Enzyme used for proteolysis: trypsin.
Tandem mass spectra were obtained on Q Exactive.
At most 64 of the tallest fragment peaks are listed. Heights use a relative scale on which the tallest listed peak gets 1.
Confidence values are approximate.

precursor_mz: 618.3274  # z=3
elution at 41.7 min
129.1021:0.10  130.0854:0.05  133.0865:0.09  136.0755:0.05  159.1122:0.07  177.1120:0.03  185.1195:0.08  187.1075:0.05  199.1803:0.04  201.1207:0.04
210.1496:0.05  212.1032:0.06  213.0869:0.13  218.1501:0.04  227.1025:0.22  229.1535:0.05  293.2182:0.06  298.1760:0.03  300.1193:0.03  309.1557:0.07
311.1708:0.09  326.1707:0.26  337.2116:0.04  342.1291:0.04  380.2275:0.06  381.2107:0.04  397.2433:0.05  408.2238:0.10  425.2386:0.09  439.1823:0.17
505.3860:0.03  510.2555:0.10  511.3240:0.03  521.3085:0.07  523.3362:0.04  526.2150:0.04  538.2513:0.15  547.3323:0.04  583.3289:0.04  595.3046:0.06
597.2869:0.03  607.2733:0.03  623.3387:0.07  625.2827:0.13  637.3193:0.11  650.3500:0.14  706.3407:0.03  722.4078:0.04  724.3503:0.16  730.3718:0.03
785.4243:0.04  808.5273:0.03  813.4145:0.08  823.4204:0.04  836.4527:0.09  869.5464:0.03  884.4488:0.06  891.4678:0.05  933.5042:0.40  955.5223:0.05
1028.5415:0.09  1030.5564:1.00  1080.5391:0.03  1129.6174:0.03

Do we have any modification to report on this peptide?
No modifications to list.

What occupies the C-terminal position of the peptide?
Lysine (K)

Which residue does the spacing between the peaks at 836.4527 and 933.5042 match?
Measured gap 97.0515 versus residue mass 97.0528: a match to proline (P).

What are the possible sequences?
VSPDPEVVPPNVLEYAK - secure, 99%

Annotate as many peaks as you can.
- y1-H2O, 129.1021
- y1-NH3, 130.0854
- Y immonium, 136.0755
- a2, 159.1122
- b2, 187.1075
- y2-NH3, 201.1207
- internal-PN, 212.1032
- internal-PD, 213.0869
- y2, 218.1501
- internal-PE, 227.1025
- internal-SPD, 300.1193
- internal-PPN, 309.1557
- internal-PNV, 311.1708
- internal-PEV, 326.1707
- internal-DPE, 342.1291
- y3, 381.2107
- internal-VPPN, 408.2238
- internal-PEVV, 425.2386
- internal-PDPE, 439.1823
- y4, 510.2555
- internal-PPNVL, 521.3085
- internal-PDPEV, 538.2513
- a6, 597.2869
- b6-H2O, 607.2733
- y5, 623.3387
- b6, 625.2827
- internal-PDPEVV, 637.3193
- internal-PPNVLE, 650.3500
- b7-H2O, 706.3407
- y6, 722.4078
- b7, 724.3503
- b8, 823.4204
- y7, 836.4527
- y8, 933.5042
- y9, 1030.5564
- y10, 1129.6174